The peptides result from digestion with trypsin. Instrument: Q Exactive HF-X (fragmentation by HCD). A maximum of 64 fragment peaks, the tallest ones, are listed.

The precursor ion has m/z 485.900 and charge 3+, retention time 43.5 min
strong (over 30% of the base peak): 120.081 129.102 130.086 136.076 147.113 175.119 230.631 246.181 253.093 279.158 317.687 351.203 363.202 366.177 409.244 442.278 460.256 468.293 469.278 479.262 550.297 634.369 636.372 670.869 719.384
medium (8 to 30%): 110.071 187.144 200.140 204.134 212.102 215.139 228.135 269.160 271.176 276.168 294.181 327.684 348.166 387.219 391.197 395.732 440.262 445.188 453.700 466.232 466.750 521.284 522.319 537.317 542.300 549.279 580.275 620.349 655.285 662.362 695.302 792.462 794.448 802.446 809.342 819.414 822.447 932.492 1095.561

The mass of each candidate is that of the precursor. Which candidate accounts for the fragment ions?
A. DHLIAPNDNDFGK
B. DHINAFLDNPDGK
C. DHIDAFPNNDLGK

Choice A (DHLIAPNDNDFGK).

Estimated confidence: 0.99
Marked peaks: 366.177 b3 | 253.093 b2 | 550.297 b5 | 129.102 y1-H2O | 147.113 y1 | 479.262 b4 | 130.086 y1-NH3 | 120.081 imm F | 351.203 y3 | 204.134 y2 | 695.302 y6 | 655.285 b12²⁺ | 809.342 y7 | 453.700 y8²⁺ | 445.188 y8-NH3²⁺ | 466.232 y4 | 580.275 y5 | 348.166 b3-H2O | 110.071 imm H
Probably co-isolated: ITRYQGVNLYVK, charge 3, m/z 485.28; its peaks: 215.139 b2 | 246.181 y2 | 409.244 y3 | 636.372 y5 | 662.362 b5 | 719.384 b6 | 792.462 y7 | 932.492 b8